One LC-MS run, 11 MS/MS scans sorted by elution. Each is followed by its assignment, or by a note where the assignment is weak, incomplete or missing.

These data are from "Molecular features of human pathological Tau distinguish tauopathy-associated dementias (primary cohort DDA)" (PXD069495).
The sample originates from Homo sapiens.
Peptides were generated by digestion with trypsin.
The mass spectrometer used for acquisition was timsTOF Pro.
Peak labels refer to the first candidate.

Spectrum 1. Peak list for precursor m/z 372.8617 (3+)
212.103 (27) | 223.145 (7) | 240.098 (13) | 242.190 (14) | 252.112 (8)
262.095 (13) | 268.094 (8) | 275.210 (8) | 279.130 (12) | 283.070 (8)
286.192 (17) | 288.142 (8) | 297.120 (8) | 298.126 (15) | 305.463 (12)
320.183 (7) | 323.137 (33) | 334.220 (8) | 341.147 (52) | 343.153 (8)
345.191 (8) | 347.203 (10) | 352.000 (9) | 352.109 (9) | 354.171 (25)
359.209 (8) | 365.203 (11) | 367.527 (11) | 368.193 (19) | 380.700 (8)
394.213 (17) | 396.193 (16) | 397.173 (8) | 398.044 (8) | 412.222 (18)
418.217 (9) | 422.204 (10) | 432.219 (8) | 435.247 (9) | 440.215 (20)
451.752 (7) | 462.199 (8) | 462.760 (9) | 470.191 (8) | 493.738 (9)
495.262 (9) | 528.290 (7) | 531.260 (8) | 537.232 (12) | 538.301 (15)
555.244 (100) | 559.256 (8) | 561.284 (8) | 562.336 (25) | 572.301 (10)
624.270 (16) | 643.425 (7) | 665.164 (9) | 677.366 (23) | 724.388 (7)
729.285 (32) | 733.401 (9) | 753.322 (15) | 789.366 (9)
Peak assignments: y2 (275.210), y4 (562.336), y5 (677.366), b3 (341.147), b4 (440.215), b5 (555.244), b6 (729.285), b2-H2O (240.098), b3-H2O (323.137), b4-H2O (422.204), b5-H2O (537.232), a4 (412.222), internal-DC[+71.0371]LK (531.260)
Candidate peptides:
- QET[-18.0106]VDC[+71.0371]LKK | about even
- QE[-18.0106]TVDC[+71.0371]LKK | less likely
Positional isomers that this scan does not fully resolve.
Measured neutral mass: 1115.563 Da

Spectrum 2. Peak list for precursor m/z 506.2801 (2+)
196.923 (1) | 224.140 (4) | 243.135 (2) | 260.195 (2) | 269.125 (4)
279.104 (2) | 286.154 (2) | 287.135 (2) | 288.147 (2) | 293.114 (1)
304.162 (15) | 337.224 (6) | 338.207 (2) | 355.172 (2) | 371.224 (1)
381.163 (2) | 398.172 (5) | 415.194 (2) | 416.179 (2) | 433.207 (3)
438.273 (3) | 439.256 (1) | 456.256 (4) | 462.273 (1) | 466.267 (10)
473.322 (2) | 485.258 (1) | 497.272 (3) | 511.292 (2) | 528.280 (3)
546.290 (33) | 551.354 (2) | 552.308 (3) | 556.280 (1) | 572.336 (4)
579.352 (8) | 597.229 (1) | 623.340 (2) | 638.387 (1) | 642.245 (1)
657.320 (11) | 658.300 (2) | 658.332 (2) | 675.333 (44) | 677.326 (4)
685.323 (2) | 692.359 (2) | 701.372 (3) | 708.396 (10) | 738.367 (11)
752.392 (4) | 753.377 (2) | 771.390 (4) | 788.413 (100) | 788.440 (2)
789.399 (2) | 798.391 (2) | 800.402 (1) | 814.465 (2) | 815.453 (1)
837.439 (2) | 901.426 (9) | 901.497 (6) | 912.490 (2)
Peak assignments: nothing assigned
Candidate peptides: not identified
Measured neutral mass: 1010.546 Da

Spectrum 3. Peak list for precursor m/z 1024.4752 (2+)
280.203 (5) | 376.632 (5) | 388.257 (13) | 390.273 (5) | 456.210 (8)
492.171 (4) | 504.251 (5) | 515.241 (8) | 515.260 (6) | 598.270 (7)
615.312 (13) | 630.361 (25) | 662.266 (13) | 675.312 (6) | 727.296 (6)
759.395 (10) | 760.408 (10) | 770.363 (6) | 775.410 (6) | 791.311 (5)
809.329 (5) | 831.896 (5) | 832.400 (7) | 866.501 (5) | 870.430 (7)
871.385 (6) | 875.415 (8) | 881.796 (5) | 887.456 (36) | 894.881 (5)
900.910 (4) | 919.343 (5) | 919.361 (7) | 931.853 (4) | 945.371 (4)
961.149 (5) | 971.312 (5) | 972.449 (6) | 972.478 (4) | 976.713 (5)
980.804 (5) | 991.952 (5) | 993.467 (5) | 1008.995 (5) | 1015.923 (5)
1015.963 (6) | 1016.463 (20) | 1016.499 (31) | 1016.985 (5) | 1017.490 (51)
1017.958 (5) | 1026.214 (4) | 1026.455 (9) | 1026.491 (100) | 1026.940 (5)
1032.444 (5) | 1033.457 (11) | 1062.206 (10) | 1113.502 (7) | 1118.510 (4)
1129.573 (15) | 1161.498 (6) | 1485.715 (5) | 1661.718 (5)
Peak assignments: y3 (388.257), y5 (630.361), y6 (759.395), y7 (887.456), y8 (1016.499), y9 (1129.573), b5 (662.266), b6 (791.311), b7 (919.361), b8 (1032.444), b9 (1161.498), y7-NH3 (870.430), precursor-NH3²⁺ (1015.963)
Candidate peptides:
- [+27.9949]-LC[+71.0371]SQMEQLEQENQQLK | more likely than not
- LC[+71.0371]S[+27.9949]QMEQLEQENQQLK | less likely
Positional isomers that this scan does not fully resolve.
Measured neutral mass: 2046.936 Da

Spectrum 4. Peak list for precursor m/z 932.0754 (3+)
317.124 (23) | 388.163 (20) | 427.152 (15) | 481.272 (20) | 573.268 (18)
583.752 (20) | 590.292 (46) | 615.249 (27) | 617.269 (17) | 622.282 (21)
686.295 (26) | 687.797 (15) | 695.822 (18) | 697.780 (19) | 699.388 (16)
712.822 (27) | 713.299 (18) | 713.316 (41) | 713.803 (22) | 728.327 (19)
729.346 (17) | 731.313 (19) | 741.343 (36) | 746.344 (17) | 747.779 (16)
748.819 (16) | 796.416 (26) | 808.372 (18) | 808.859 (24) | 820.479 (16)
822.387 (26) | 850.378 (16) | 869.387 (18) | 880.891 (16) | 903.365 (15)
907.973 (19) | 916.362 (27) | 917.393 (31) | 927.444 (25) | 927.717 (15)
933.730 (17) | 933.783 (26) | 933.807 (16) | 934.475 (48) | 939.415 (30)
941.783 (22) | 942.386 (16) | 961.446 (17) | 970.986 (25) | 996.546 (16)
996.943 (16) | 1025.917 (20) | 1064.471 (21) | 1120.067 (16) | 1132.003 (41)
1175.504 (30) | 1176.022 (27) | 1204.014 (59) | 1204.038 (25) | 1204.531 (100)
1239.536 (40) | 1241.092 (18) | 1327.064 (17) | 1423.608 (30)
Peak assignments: y5 (590.292), y8 (917.393), y9 (1064.471), y12 (1423.608), y20²⁺ (1132.003), y21²⁺ (1175.504), y22²⁺ (1204.014), y23²⁺ (1239.536), y24³⁺ (869.387), b3 (317.124), b4 (388.163), b8 (746.344), b13²⁺ (622.282), b14²⁺ (686.295), b16²⁺ (808.372), b18²⁺ (939.415), y5-NH3 (573.268), b7-H2O (615.249), b8-H2O (728.327)
Candidate peptides:
- MGQAGSTISN[+0.9840]SHAQPFDFPDDNQNSK | about even
- MGQAGSTISNSHAQ[+0.9840]PFDFPDDNQNSK | less likely
Positional isomers that this scan does not fully resolve.
Measured neutral mass: 2793.204 Da

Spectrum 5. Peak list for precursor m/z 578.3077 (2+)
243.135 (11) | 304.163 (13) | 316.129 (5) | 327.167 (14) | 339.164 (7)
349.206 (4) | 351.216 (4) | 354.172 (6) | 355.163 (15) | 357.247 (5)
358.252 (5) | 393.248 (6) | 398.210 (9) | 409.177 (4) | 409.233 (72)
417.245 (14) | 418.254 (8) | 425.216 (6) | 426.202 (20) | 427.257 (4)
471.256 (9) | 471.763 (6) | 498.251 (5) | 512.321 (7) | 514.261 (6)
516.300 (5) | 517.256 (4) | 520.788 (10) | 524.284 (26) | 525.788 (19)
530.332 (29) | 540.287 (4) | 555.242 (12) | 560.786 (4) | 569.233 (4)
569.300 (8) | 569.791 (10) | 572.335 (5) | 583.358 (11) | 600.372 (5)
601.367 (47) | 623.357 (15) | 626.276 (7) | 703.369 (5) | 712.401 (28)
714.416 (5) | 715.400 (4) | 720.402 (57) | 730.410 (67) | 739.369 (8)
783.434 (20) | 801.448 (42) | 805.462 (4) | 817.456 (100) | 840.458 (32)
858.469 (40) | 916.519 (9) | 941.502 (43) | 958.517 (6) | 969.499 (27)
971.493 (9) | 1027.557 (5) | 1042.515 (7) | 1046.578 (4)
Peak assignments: y2 (304.163), y3 (417.245), y4 (530.332), y5 (601.367), y6 (730.410), y7 (801.448), y8 (858.469), y9 (941.502), y9²⁺ (471.256), y10²⁺ (520.788), b4 (355.163), b5 (426.202), b6 (555.242), b7 (626.276), b8 (739.369), y4-H2O (512.321), y5-H2O (583.358), y6-H2O (712.401), y7-H2O (783.434), y8-H2O (840.458), a4 (327.167), precursor-H2O²⁺ (569.300), precursor-NH3²⁺ (569.791), internal-LE (243.135), internal-EALL (427.257)
Candidate peptides:
- DVT[-18.0106]GAEALLER | highly likely
Chemical formula: C49H82N14O18; Protein match: Spectrin alpha chain, non-erythrocytic 1 (SPTAN1, Q13813); Measured neutral mass: 1154.601 Da

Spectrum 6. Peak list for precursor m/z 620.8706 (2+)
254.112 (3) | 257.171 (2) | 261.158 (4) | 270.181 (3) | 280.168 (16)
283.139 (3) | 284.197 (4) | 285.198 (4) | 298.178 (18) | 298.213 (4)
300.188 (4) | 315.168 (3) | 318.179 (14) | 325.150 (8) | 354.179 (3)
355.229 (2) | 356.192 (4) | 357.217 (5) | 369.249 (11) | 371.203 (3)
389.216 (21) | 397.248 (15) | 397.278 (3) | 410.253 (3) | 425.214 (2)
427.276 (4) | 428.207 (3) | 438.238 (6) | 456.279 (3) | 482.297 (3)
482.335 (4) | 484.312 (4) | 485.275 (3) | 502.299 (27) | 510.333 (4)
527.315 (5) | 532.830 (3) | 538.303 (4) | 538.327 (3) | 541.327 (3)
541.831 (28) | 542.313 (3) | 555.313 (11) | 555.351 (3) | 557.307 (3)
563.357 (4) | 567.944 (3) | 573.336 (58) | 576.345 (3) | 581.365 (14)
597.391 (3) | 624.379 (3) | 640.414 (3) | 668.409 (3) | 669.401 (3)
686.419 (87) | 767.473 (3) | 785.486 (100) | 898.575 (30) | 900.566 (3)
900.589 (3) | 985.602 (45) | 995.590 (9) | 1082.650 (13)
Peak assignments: y2 (261.158), y3 (318.179), y4 (389.216), y5 (502.299), y6 (573.336), y7 (686.419), y8 (785.486), y9 (898.575), y10 (985.602), y11 (1082.650), y11²⁺ (541.831), b6 (555.313), y4-H2O (371.203), y5-NH3 (485.275), y7-NH3 (669.401), y11-H2O²⁺ (532.830), y12-H2O²⁺ (576.345), b4-H2O (325.150), b5-H2O (438.238), a6 (527.315), internal-VIA (284.197), internal-PSI (298.178), internal-IAL (298.213), internal-LAGN (356.192), internal-IALA (369.249), internal-PSIV (397.248), internal-IVIA (397.278), internal-PSIVIA (581.365)
Candidate peptides:
- ASPSIVIALAGNK | almost certain
Chemical formula: C55H97N15O17; Protein match: Ras-related protein Rab-5B (RAB5B, P61020); Measured neutral mass: 1239.727 Da; Termini: one end was not made by the enzyme

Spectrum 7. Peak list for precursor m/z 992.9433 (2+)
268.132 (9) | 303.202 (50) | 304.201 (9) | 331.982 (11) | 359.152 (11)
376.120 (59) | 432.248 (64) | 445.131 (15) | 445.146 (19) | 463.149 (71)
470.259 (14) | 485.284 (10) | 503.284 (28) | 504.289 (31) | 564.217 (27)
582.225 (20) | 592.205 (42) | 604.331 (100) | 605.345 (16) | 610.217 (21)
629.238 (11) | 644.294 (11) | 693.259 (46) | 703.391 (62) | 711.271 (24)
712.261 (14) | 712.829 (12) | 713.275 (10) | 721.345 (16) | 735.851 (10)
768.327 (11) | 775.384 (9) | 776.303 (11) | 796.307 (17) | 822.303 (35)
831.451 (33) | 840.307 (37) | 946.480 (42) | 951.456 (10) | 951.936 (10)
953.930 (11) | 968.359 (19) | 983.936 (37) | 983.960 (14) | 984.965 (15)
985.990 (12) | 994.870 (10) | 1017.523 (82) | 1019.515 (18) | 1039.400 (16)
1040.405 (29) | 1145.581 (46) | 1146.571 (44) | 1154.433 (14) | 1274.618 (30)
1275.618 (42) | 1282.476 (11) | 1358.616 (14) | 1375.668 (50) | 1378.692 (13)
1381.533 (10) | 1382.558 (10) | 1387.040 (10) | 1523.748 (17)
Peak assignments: y3 (303.202), y4 (432.248), y5 (503.284), y6 (604.331), y7 (703.391), y8 (831.451), y9 (946.480), y10 (1017.523), y11 (1145.581), y12 (1274.618), y13 (1375.668), b3 (376.120), b4 (463.149), b5 (610.217), b6 (711.271), b7 (840.307), b8 (968.359), b9 (1039.400), b10 (1154.433), b11 (1282.476), b12 (1381.533), b4-H2O (445.146), b5-H2O (592.205), b6-H2O (693.259), b7-H2O (822.303), a5 (582.225), precursor-H2O²⁺ (983.936), y12 13C (1275.618)
Candidate peptides:
- [+27.9949]-MTDSFTEQADQVTAEVGK | highly likely
Chemical formula: C82H129N21O34S; Protein match: Dihydropteridine reductase (QDPR, P09417); Measured neutral mass: 1983.872 Da

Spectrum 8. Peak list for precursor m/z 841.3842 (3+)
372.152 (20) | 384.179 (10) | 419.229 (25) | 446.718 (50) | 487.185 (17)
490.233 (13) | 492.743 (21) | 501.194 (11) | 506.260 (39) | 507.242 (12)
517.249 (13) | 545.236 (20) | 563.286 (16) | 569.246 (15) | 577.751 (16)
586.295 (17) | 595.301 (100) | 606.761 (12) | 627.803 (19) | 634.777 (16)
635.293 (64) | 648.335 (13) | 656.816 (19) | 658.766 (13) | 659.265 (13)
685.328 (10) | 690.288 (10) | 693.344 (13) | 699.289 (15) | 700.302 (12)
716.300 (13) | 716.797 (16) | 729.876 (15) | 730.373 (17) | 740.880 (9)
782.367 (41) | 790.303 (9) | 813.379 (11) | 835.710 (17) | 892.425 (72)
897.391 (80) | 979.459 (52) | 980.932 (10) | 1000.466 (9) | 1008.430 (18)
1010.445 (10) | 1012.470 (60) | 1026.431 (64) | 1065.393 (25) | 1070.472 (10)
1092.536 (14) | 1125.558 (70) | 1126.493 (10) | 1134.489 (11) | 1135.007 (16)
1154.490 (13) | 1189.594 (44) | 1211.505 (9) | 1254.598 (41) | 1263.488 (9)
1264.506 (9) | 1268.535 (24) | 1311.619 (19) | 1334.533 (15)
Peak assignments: y6 (648.335), y8 (892.425), y8²⁺ (446.718), y9 (979.459), y9²⁺ (490.233), y10 (1092.536), y11 (1189.594), y11²⁺ (595.301), y14²⁺ (729.876), b4 (545.236), b6 (716.300), y11-H2O²⁺ (586.295), y19-NH3²⁺ (980.932), b6-NH3 (699.289), a4 (517.249), precursor-NH3³⁺ (835.710), y14²⁺ 13C (730.373)
Candidate peptides:
- YAYFNGC[+71.0371]SSPTAPLSPM[+15.9949]SPPGYK | less likely
Measured neutral mass: 2521.131 Da

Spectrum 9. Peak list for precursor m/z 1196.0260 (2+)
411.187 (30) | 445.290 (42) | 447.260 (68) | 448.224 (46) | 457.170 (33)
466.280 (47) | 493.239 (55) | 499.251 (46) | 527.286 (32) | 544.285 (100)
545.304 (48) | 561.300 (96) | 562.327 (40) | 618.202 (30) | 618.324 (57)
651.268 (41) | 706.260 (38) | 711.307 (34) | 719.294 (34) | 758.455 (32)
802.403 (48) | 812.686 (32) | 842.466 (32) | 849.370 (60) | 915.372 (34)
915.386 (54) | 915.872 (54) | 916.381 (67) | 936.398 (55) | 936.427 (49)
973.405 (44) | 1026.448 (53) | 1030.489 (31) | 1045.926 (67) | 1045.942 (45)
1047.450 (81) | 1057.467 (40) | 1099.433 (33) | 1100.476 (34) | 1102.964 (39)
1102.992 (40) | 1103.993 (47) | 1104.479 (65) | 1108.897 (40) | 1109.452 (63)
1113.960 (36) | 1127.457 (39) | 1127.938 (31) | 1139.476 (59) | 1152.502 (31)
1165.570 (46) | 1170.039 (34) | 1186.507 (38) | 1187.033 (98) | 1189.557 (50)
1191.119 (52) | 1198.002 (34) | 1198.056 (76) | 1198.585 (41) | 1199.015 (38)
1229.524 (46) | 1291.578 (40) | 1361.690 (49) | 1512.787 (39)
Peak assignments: nothing assigned
Candidate peptides: unknown
Measured neutral mass: 2390.037 Da

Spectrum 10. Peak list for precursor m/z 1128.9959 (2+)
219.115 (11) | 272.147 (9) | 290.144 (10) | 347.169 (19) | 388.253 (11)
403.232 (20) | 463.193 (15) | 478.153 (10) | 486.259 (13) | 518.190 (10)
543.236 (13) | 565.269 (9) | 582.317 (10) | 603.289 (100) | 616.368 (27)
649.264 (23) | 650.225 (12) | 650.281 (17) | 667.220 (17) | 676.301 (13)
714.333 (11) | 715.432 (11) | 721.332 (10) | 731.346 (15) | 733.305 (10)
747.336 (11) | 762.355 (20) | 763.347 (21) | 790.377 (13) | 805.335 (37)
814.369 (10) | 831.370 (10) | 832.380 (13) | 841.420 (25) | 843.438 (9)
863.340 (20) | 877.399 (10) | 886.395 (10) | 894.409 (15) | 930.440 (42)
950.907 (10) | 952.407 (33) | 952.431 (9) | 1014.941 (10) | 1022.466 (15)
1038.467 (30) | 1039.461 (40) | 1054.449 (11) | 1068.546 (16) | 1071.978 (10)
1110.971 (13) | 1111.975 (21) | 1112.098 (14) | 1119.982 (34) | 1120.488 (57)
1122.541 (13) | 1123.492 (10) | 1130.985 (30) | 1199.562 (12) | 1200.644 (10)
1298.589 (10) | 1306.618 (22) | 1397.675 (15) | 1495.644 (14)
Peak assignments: y2 (290.144), y3 (347.169), y6 (603.289), y7 (731.346), y8 (894.409), y10 (1038.467), y14 (1495.644), b2 (219.115), b4 (463.193), b5 (649.264), b6 (762.355), precursor-H2O²⁺ (1119.982), precursor-NH3²⁺ (1120.488)
Candidate peptides:
- AFEDWLNDDLGSYQGAQGN[+0.9840]R | highly likely
Chemical formula: C97H137N27O36; Protein match: ADP-ribosylation factor GTPase-activating protein 1 (ARFGAP1, Q8N6T3); Measured neutral mass: 2255.977 Da

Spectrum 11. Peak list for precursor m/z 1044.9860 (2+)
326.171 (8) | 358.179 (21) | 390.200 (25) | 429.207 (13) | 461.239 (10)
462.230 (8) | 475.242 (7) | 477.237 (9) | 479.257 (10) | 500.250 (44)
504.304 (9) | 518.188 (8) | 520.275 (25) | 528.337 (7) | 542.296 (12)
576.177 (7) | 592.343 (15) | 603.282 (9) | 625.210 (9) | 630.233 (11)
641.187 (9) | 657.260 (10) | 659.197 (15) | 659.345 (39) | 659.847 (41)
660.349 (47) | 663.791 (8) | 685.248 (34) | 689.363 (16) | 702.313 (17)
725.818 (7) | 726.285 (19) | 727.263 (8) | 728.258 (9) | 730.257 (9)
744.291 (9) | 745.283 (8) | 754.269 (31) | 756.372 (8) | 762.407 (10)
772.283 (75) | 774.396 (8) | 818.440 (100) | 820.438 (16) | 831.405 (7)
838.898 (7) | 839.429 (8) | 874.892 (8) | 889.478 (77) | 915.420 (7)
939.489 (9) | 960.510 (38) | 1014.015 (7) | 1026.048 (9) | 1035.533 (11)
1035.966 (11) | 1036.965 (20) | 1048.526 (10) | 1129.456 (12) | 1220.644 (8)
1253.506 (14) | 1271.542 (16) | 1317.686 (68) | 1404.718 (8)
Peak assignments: y4 (479.257), y5 (592.343), y7 (818.440), y8 (889.478), y9 (960.510), y11 (1220.644), y12 (1317.686), y12²⁺ (659.345), y13 (1404.718), b4 (477.237), b6 (685.248), b7 (772.283), b10 (1129.456), b12 (1271.542), y4-NH3 (462.230), b7-H2O (754.269), b12-H2O (1253.506), a6 (657.260), a7 (744.291), precursor-H2O²⁺ (1035.966), internal-PPY (358.179), internal-ELF (390.200), internal-PPYAA (500.250), y12²⁺ 13C (659.847), y12²⁺ 13C2 (660.349)
Candidate peptides:
- LDTFC[+47.9847]GSPPYAAPELFQGK | highly likely
Chemical formula: C94H137N21O31S; Measured neutral mass: 2087.957 Da